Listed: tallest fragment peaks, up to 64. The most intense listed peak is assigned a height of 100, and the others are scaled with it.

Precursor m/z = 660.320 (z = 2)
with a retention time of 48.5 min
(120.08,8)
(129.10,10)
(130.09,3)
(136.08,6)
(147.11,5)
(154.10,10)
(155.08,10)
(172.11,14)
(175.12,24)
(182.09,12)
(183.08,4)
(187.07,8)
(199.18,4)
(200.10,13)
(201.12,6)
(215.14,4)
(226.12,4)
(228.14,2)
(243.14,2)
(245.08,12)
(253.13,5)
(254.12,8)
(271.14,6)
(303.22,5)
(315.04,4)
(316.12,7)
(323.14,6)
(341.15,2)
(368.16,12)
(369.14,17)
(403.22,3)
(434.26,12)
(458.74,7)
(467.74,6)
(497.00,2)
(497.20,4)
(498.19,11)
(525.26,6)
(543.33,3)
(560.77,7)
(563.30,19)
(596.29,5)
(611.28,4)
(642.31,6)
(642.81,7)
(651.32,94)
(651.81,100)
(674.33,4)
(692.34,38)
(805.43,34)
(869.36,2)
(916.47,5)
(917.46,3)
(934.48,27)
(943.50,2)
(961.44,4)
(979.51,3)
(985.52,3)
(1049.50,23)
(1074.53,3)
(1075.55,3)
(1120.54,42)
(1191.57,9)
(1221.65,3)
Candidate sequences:
* QAADELEEMKR: secure
PTMs: none | Theoretical neutral mass: 1318.6187 Da | Share of listed intensity explained: 84% | Bonds covered: 10 of 10 | From protein: Transcription elongation factor A protein-like 1 (TCEAL1, Q15170) | Protein positions: 129-139 | Organism: Homo sapiens | Neutral mass: 1318.625 Da | Stretches of unproven order: none
Ion assignments:
- y1, 175.12
- y2, 303.22
- y3, 434.26
- y4, 563.30
- y5, 692.34
- y6, 805.43
- y6^2+, 403.22
- y7, 934.48
- y7^2+, 467.74
- y8, 1049.50
- y8^2+, 525.26
- y9, 1120.54
- y9^2+, 560.77
- y10, 1191.57
- y10^2+, 596.29
- b2, 200.10
- b3, 271.14
- y5-H2O, 674.33
- y7-H2O, 916.47
- y7-NH3, 917.46
- y7-H2O^2+, 458.74
- b2-H2O, 182.09
- b2-NH3, 183.08
- b3-H2O, 253.13
- b3-NH3, 254.12
- b4-H2O, 368.16
- b4-NH3, 369.14
- b5-H2O, 497.20
- b5-NH3, 498.19
- b6-NH3, 611.28
- b8-NH3, 869.36
- a2, 172.11
- prec-H2O^2+, 651.32
- prec-NH3^2+, 651.81
- internal-AD, 187.07
- internal-EL-CO, 215.14
- internal-EL, 243.14
- internal-DE, 245.08
- internal-ADE, 316.12

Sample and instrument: The sample analysed here came from Homo sapiens. Fragmentation type: HCD.